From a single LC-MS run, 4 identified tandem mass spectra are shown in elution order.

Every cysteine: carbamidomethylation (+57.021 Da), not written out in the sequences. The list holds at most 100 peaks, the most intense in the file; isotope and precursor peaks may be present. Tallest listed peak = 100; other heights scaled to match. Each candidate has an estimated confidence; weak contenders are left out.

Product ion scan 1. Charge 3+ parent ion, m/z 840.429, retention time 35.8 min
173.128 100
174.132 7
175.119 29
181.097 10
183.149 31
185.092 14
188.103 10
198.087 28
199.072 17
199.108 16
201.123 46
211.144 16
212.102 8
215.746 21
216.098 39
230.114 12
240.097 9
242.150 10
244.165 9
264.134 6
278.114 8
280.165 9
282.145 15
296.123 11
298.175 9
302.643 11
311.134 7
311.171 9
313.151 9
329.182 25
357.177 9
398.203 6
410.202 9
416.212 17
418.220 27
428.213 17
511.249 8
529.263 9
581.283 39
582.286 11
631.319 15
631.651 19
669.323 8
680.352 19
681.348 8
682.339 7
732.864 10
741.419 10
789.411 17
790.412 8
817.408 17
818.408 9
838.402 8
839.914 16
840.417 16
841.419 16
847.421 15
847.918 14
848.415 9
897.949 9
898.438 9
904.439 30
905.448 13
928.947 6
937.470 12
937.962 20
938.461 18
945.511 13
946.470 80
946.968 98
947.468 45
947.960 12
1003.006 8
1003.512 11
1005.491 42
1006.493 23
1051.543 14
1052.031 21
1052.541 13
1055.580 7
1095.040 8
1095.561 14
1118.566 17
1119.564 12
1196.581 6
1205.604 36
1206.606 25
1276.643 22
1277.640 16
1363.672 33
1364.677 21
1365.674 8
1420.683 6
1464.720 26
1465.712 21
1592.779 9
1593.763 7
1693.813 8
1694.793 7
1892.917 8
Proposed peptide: SLQSPLPTTQTSASLTSHVYGWR via the M+2 peak
Certainty: near certain, 99%
Mods: none | Calculated mass: 2516.2660 Da | Share of listed intensity explained: 77% | Bond coverage: 20 of 22 | Protein's organism: Echinococcus multilocularis
Fragment assignments:
| m/z | ion |
|---|---|
| 173.13 | a2 |
| 946.97 | y17²⁺ M+1 |
| 946.47 | y17²⁺ |
| 201.12 | b2 |
| 947.47 | y17²⁺ M+2 |
| 1005.49 | y8 |
| 581.28 | y4 |
| 216.10 | int(QS) |
| 1205.60 | y10 |
| 1363.67 | y12 |
| 183.15 | int(PL-CO) |
| 904.44 | y7 |
| 175.12 | y1 |
| 198.09 | int(QS-H2O) |
| 418.22 | y3 |
| 1464.72 | y13 |
| 329.18 | b3 |
| 1206.61 | y10 M+1 |
| 1006.49 | y8 M+1 |
| 1276.64 | y11 |
| 1364.68 | y12 M+1 |
| 1465.71 | y13 M+1 |
| 937.96 | y17-NH3²⁺ |
| 680.35 | y5 |
| 938.46 | y17-NH3²⁺ M+1 |
| 1118.57 | y9 |
| 416.21 | b4 |
| 428.21 | int(PTTQ) |
| 817.41 | y6 |
| 199.11 | int(PT) |
| 1277.64 | y11 M+1 |
| 211.14 | int(PL) |
| 847.42 | y15²⁺ |
| 1051.54 | y19²⁺ |
| 847.92 | y15²⁺ M+1 |
| 185.09 | int(SP) |
| 905.45 | y7 M+1 |
| 937.47 | y17-H2O²⁺ |
| 230.11 | int(TQ) |
| 1119.56 | y9 M+1 |
| 1003.51 | y18²⁺ M+1 |
| 582.29 | y4 M+1 |
| 188.10 | int(QS-CO) |
| 242.15 | int(LQ) |
| 181.10 | int(PT-H2O) |
| 732.86 | y13²⁺ |
| 280.17 | int(SPL-H2O) |
| 311.17 | b3-H2O |
| 1592.78 | y14 |
| 313.15 | int(QSP) |
| 897.95 | y16²⁺ |
| 298.18 | int(SPL) |
| 529.26 | int(PTTQT) |
| 818.41 | y6 M+1 |
| 848.42 | y15²⁺ M+2 |
| 1095.04 | y20²⁺ |
| 212.10 | int(TQ-H2O) |
| 1003.01 | y18²⁺ |
| 838.40 | y15-H2O²⁺ |
| 1365.67 | y12 M+2 |
| 1693.81 | y15 |
| 682.34 | y12²⁺ |
| 174.13 | a2 M+1 |
| 398.20 | b4-H2O |

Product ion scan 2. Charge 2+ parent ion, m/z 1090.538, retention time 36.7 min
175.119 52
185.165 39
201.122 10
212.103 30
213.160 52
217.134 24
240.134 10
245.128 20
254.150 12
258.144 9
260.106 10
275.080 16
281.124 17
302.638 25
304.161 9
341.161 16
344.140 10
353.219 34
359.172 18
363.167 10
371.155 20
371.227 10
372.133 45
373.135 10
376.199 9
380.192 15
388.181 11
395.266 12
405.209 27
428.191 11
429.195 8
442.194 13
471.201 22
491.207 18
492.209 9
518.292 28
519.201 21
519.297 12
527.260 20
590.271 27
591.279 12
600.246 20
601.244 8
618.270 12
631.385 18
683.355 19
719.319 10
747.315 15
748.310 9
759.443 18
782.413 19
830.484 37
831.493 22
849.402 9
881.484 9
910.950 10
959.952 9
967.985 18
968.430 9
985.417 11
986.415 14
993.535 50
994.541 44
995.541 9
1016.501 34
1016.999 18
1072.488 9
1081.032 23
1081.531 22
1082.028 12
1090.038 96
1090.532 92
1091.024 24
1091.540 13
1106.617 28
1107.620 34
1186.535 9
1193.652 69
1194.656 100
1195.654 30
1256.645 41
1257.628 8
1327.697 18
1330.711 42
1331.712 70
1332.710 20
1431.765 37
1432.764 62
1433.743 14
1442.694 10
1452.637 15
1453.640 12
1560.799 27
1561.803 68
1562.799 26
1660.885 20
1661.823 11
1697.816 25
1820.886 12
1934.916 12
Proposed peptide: FPNCVETHSLYAQILTER via the M+2 peak
Certainty: near certain, 99%
Mods: only the fixed ones | Calculated mass: 2177.0575 Da | Share of listed intensity explained: 54% | Bond coverage: 14 of 17 | Protein's organism: Echinococcus multilocularis
Fragment assignments:
| m/z | ion |
|---|---|
| 1194.66 | y10 M+1 |
| 1331.71 | y11 M+1 |
| 1193.65 | y10 |
| 1561.80 | y13 M+1 |
| 1432.76 | y12 M+1 |
| 175.12 | y1 |
| 993.54 | y8 |
| 372.13 | int(PNC) |
| 994.54 | y8 M+1 |
| 1330.71 | y11 |
| 1431.77 | y12 |
| 1107.62 | y9 M+1 |
| 1195.65 | y10 M+2 |
| 1106.62 | y9 |
| 518.29 | y4 |
| 1560.80 | y13 |
| 590.27 | a5 |
| 405.21 | y3 |
| 1562.80 | y13 M+2 |
| 217.13 | a2 |
| 1081.03 | parent-NH3²⁺ |
| 1081.53 | parent-NH3²⁺ M+1 |
| 471.20 | int(PNCV) |
| 519.20 | b4 |
| 245.13 | b2 |
| 1332.71 | y11 M+2 |
| 600.25 | int(PNCVE) |
| 759.44 | y6 |
| 359.17 | b3 |
| 491.21 | a4 |
| 341.16 | b3-H2O |
| 747.32 | b6 |
| 986.42 | b8 M+1 |
| 1082.03 | parent-NH3²⁺ M+2 |
| 591.28 | a5 M+1 |
| 519.30 | y4 M+1 |
| 618.27 | b5 |
| 985.42 | b8 |
| 388.18 | y3-NH3 |
| 373.14 | int(PNC) M+1 |
| 363.17 | int(YAQ) |
| 719.32 | a6 |
| 995.54 | y8 M+2 |
| 492.21 | a4 M+1 |
| 304.16 | y2 |
| 601.24 | int(PNCVE) M+1 |

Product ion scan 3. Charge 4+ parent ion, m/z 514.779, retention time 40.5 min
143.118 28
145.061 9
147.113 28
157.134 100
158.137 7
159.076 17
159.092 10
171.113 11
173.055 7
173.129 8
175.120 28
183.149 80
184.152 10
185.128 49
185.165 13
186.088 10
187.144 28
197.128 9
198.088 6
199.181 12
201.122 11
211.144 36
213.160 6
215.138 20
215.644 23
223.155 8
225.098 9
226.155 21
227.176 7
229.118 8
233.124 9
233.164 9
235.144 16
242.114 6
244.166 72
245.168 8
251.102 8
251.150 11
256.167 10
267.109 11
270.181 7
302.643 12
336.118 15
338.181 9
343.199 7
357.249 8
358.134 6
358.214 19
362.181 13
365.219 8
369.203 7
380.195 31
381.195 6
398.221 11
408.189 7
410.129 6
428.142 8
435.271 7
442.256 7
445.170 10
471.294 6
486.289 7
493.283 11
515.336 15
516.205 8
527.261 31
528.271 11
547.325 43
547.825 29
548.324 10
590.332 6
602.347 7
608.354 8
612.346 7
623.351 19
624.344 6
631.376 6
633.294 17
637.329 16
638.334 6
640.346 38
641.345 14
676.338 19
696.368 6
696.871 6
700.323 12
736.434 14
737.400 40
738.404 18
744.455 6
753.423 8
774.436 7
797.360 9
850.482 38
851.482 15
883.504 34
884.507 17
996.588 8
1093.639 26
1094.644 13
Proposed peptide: AIASGQGDYVPIFLHEIPK via the M+1 peak
Certainty: near certain, 99%
Mods: none | Calculated mass: 2054.0837 Da | Share of listed intensity explained: 48% | Bond coverage: 13 of 18 | Protein's organism: Echinococcus multilocularis
Fragment assignments:
| m/z | ion |
|---|---|
| 157.13 | a2 |
| 244.17 | y2 |
| 185.13 | b2 |
| 547.33 | y9²⁺ |
| 737.40 | int(PIFLHE) |
| 883.50 | y7 |
| 380.20 | int(LHE) |
| 527.26 | int(FLHE) |
| 547.83 | y9²⁺ M+1 |
| 147.11 | y1 |
| 1093.64 | y9 |
| 226.16 | y2-H2O |
| 358.21 | int(PIF) |
| 623.35 | y5 |
| 738.40 | int(PIFLHE) M+1 |
| 884.51 | y7 M+1 |
| 336.12 | int(GDY) |
| 736.43 | y6 |
| 362.18 | int(LHE-H2O) |
| 1094.64 | y9 M+1 |
| 700.32 | b8 |
| 398.22 | int(FLH) |
| 256.17 | b3 |
| 548.32 | y9²⁺ M+2 |
| 365.22 | y9³⁺ |
| 996.59 | y8 |
| 245.17 | y2 M+1 |
| 357.25 | y3 |
| 608.35 | int(PIFLH) |
| 343.20 | b4 |
| 486.29 | y4 |
| 158.14 | a2 M+1 |
| 442.26 | y7²⁺ |
| 381.20 | int(LHE) M+1 |
| 358.13 | int(GQGD) |
| 471.29 | int(PIFL) |

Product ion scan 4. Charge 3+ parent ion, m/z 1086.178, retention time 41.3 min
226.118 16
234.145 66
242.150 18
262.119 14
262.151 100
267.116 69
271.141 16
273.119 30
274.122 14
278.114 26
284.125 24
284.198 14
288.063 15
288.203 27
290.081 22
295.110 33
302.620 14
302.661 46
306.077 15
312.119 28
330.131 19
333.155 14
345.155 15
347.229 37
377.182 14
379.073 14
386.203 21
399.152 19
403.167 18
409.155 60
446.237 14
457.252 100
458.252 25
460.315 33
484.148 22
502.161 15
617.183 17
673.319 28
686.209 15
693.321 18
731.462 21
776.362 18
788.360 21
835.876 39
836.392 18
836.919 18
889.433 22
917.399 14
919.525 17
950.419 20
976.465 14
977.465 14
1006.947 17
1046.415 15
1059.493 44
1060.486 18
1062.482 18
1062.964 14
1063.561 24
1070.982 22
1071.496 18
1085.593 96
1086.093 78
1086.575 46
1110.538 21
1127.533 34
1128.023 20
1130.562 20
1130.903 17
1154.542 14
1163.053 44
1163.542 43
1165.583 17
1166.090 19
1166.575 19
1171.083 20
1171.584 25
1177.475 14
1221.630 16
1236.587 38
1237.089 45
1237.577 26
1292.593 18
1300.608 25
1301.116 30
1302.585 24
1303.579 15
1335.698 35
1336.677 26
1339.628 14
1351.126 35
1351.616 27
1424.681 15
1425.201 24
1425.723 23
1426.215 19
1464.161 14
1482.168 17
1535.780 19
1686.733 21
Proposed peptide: MYNFTQFAIQLNDRPDNEPNLCPTDSR
Certainty: very likely, 90%
Mods: only the fixed ones | Calculated mass: 3255.4713 Da | Share of listed intensity explained: 30% | Bond coverage: 15 of 26 | Protein's organism: Echinococcus multilocularis
Fragment assignments:
| m/z | ion |
|---|---|
| 262.15 | y2 |
| 267.12 | a2 |
| 409.16 | b3 |
| 1237.09 | y21²⁺ M+1 |
| 1163.05 | y20²⁺ |
| 1059.49 | y9 |
| 835.88 | y14²⁺ |
| 1236.59 | y21²⁺ |
| 1351.13 | y23²⁺ |
| 1127.53 | y19²⁺ |
| 295.11 | b2 |
| 1301.12 | y22²⁺ M+1 |
| 1351.62 | y23²⁺ M+1 |
| 1300.61 | y22²⁺ |
| 1302.59 | y11 |
| 1070.98 | y18²⁺ |
| 950.42 | y16²⁺ |
| 1062.48 | y18-NH3²⁺ |
| 1006.95 | y17²⁺ |
| 1424.68 | y24²⁺ |
| 1303.58 | y11 M+1 |
| 1339.63 | b11-H2O |
| 1154.54 | y20-NH3²⁺ |
| 377.18 | y3 |

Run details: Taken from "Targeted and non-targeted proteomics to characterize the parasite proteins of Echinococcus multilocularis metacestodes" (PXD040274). The analysed material came from Echinococcus multilocularis. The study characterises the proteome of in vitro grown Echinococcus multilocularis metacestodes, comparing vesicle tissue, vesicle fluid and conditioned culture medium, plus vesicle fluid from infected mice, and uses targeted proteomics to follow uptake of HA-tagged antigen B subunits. The sample: material: metacestode vesicle tissue; method: nanoLC C18, Q Exactive, data-dependent label-free. Digestion: trypsin. Fragmentation mode: HCD.